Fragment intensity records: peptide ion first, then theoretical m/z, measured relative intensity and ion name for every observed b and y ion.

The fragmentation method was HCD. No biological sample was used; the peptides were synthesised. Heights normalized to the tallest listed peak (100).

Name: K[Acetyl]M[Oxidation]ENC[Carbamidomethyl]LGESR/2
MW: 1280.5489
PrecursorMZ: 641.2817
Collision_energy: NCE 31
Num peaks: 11
175.12 22 y1
262.15 78 y2
318.15 61 b2
391.19 16 y3
447.19 17 b3
448.22 100 y4
561.30 32 y5
721.33 26 y6
835.37 40 y7
964.42 66 y8
1111.45 6 y9

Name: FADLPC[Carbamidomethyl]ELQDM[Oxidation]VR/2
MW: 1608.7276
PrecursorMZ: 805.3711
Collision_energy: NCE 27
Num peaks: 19
175.12 4 y1
219.11 11 b2
274.19 1 y2
334.14 98 b3
421.22 4 y3
447.22 12 b4
533.74 2 y8++
536.25 7 y4
544.28 2 b5
582.26 100 y9++
638.80 13 y10++
664.31 9 y5
777.39 8 y6
833.35 2 b7
906.43 6 y7
1066.47 8 y8
1163.52 89 y9
1276.60 2 y10
1391.63 4 y11

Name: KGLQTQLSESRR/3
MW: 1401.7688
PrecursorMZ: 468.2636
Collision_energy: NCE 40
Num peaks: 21
175.12 33 y1
186.12 4 b2
209.63 10 y3++
299.21 4 b3
317.67 3 y5++
331.22 1 y2
374.21 3 y6++
418.25 8 y3
427.27 1 b4
438.24 6 y7++
488.76 21 y8++
528.31 2 b5
547.29 3 y4
552.79 22 y9++
609.33 20 y10++
634.33 9 y5
637.84 100 y11++
656.37 1 b6
747.41 5 y6
875.47 2 y7
976.52 3 y8

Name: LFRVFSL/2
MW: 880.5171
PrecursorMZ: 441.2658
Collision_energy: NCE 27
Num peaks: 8
132.10 83 y1
219.13 73 y2
417.26 26 b3
516.33 23 b4
621.37 68 y5
663.40 87 b5
750.43 100 b6
768.44 100 y6

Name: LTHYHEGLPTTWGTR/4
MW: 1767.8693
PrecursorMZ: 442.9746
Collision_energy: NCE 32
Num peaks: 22
175.12 17 y1
215.14 4 b2
260.14 9 y4++
276.17 7 y2
310.66 1 y5++
326.66 2 b5++
333.19 100 y3
352.20 6 b3
391.19 3 b6++
419.70 28 b7++
476.24 42 b8++
515.26 3 b4
519.27 70 y4
524.76 5 b9++
575.29 2 b10++
620.32 14 y5
652.32 4 b5
709.35 3 y12++
721.36 2 y6
781.36 4 b6
838.38 20 b7
951.47 26 b8

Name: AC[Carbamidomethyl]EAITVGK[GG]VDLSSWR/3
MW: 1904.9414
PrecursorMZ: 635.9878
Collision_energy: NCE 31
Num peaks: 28
175.12 10 y1
232.08 67 b2
361.12 49 b3
361.20 7 y2
432.15 31 b4
448.23 17 y3
535.26 50 y4
545.24 9 b5
552.79 12 y8++
572.29 3 b10++
581.30 38 y9++
630.84 19 y10++
646.29 4 b6
648.35 46 y5
681.36 30 y11++
737.90 15 y12++
745.35 3 b7
763.37 100 y6
773.42 15 y13++
837.94 14 y14++
862.44 88 y7
866.42 2 b15++
1044.51 3 b9
1104.58 12 y8
1143.58 2 b10
1161.60 71 y9
1260.67 13 y10
1361.72 13 y11

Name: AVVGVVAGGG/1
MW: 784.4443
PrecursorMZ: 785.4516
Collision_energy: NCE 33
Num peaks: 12
133.06 2 y2
171.11 16 b2
190.08 8 y3
261.12 9 y4
270.18 12 b3
327.20 100 b4
360.19 11 y5
426.27 78 b5
459.26 2 y6
525.34 14 b6
596.38 4 b7
615.35 2 y8

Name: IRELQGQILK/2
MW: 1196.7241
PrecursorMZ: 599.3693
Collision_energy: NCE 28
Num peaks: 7
147.11 83 y1
260.20 33 y2
413.23 33 b7++
469.77 17 b8++
825.46 67 b7
938.54 100 b8
1051.63 83 b9

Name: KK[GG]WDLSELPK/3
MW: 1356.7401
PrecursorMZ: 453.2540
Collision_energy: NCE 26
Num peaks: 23
147.11 6 y1
244.17 41 y2
279.16 4 b3++
287.17 10 y5++
336.68 11 b4++
343.71 10 y6++
357.25 17 y3
371.24 4 b2
393.22 10 b5++
436.73 4 b6++
486.29 23 y4
501.26 2 b7++
557.32 8 b3
557.80 2 b8++
573.32 100 y5
606.32 2 b9++
615.33 7 y9++
672.35 47 b4
686.41 22 y6
785.43 12 b5
801.44 10 y7
987.51 2 y8
1001.51 3 b7

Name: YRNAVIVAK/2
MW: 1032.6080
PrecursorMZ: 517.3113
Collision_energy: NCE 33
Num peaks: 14
147.11 48 y1
218.15 56 y2
253.13 5 b4++
302.66 8 b5++
317.22 16 y3
320.17 3 b2
359.21 6 b6++
430.30 3 y4
505.25 8 b4
604.32 54 b5
714.45 5 y7
717.40 100 b6
816.47 71 b7
887.51 37 b8

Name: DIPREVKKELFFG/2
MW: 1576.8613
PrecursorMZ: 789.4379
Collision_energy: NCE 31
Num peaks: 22
223.11 16 y2
229.12 6 b2
370.18 8 y3
482.27 4 b4
483.79 5 b8++
548.31 25 b9++
548.81 7 y9++
604.85 43 b10++
611.31 6 b5
675.38 18 y11++
678.39 100 b11++
710.38 11 b6
731.92 43 y12++
740.40 7 y6
751.92 73 b12++
838.48 21 b7
966.57 18 b8
967.56 4 y8
1095.62 12 b9
1096.60 5 y9
1208.70 11 b10
1349.76 3 y11

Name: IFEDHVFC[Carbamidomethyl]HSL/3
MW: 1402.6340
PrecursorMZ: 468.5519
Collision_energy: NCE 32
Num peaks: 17
110.07 100 imm. H
132.10 7 y1
219.13 27 y2
261.16 8 b2
321.65 2 b5++
356.19 36 y3
450.21 21 y7++
507.73 24 y8++
516.22 24 y4
572.25 28 y9++
636.78 39 b10++
645.78 80 y10++
663.29 36 y5
762.36 24 y6
899.42 10 y7
1014.45 9 y8
1143.49 2 y9

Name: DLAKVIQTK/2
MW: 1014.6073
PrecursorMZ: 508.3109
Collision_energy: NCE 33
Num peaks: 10
147.11 100 y1
229.12 95 b2
248.16 67 y2
300.16 14 b3
358.74 24 y6++
376.22 31 y3
394.26 29 y7++
428.25 10 b4
450.80 12 y8++
489.30 64 y4

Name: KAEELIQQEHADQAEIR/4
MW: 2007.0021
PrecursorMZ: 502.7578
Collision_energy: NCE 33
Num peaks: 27
175.12 15 y1
200.14 4 b2
288.20 38 y2
329.18 5 b3
342.70 1 b6++
417.25 20 y3
442.21 1 y11+++
458.22 23 b4
470.24 21 y8++
488.28 18 y4
534.76 5 y9++
571.31 100 b5
598.79 10 y10++
603.81 1 b10++
616.34 15 y5
639.33 1 b11++
662.82 19 y11++
684.39 16 b6
696.84 10 b12++
719.36 8 y12++
731.37 15 y6
760.87 4 b13++
802.41 22 y7
812.45 1 b7
939.46 10 y8
940.46 4 y16++
1068.51 5 y9